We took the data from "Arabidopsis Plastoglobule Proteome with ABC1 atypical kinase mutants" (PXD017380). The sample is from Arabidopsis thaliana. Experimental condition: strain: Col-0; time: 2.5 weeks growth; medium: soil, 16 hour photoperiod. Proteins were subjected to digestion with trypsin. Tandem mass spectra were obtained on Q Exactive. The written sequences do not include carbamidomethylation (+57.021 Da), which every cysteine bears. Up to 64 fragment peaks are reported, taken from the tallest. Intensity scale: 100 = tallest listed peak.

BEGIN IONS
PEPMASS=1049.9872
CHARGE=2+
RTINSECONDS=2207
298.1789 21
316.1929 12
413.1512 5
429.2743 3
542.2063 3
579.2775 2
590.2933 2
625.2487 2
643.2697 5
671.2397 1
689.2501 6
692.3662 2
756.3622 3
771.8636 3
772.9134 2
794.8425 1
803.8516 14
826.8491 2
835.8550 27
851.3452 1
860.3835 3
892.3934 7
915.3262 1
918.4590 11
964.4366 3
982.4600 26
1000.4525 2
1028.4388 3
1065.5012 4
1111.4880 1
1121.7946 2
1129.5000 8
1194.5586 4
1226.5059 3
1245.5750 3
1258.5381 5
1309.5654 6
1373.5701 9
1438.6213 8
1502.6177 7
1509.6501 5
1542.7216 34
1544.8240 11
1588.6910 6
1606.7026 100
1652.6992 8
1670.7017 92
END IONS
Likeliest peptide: TTILPAEDEM[+15.9949]PEIM[+15.9949]DSFK (0.99)
Modified residues: oxidation on M10 and oxidation on M14
Chemical formula: C90H143N19O34S2
Calculated mass: 2097.9486 Da
Matched intensity: 81%
Bonds covered: 9 of 17
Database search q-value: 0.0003
Protein: Glutamate--glyoxylate aminotransferase 1 (GGAT1, Q9LR30)
Protein's organism: Arabidopsis thaliana
Precursor neutral mass: 2097.960 Da
Stretches of unproven order: T1-I3, P5-A6, P11-E12, M14-K18
Ion assignments: {"298.1789": "b3-H2O", "316.1929": "b3", "429.2743": "b4", "579.2775": "y5-CH4SO", "643.2697": "y5", "689.2501": "int PAEDEM[+15.9949]", "692.3662": "y6-CH4SO", "756.3622": "y6", "803.8516": "y14-CH4SO^2", "826.8491": "y14-H2O^2", "835.8550": "y14^2", "892.3934": "y15^2", "918.4590": "y8-CH4SO", "964.4366": "y8-H2O", "982.4600": "y8", "1065.5012": "y9-CH4SO", "1111.4880": "y9-H2O", "1129.5000": "y9", "1258.5381": "y10", "1309.5654": "y11-CH4SO", "1373.5701": "y11", "1438.6213": "y12-CH4SO", "1502.6177": "y12", "1509.6501": "y13-CH4SO", "1606.7026": "y14-CH4SO", "1652.6992": "y14-H2O", "1670.7017": "y14"}